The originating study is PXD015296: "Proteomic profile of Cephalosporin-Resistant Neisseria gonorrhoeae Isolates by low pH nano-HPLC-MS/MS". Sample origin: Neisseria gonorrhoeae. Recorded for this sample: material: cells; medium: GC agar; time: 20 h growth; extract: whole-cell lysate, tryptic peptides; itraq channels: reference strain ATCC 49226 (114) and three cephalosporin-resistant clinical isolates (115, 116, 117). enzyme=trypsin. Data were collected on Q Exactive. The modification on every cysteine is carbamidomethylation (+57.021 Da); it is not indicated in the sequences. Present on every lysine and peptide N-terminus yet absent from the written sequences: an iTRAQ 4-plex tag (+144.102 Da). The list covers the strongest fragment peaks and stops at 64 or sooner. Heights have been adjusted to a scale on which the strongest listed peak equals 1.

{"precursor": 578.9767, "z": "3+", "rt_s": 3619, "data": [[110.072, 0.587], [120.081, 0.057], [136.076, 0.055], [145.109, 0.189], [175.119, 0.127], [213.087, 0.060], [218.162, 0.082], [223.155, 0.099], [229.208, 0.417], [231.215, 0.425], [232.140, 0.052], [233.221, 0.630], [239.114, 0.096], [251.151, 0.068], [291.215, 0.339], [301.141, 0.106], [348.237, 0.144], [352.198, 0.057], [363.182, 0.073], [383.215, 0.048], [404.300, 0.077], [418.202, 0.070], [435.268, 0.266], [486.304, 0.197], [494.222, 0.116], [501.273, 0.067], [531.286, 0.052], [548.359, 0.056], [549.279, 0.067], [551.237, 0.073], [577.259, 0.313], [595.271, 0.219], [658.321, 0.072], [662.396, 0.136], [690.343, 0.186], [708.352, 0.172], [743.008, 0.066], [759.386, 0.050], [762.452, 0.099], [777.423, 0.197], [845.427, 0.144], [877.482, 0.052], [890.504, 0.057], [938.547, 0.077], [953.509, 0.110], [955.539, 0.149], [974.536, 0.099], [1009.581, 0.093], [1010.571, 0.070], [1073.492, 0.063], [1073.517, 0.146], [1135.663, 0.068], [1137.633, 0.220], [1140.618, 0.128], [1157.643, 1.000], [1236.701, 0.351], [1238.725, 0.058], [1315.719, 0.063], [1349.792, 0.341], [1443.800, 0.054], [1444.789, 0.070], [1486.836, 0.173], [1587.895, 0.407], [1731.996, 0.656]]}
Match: SMMTLHIDNLSGK [0.99]
Mods: only the fixed ones
Chemical formula: C68[13C]6H127N19[15N]2O22S2
Error: +2.0 ppm
Explained intensity: 30%
Precursor neutral mass: 1733.908 Da
Specificity: one end was not made by the enzyme
Identified fragments: y1 at 291.215, y2 at 348.237, y3 at 435.268, y5 at 662.396, y6 at 777.423, y7 at 890.504, b1 at 232.140, b2 at 363.182, b3 at 494.222, b4 at 595.271, b5 at 708.352, b8 at 1073.517, b4-H2O at 577.259, b5-H2O at 690.343, internal TLH at 352.198, imm H at 110.072, intact tag at 145.109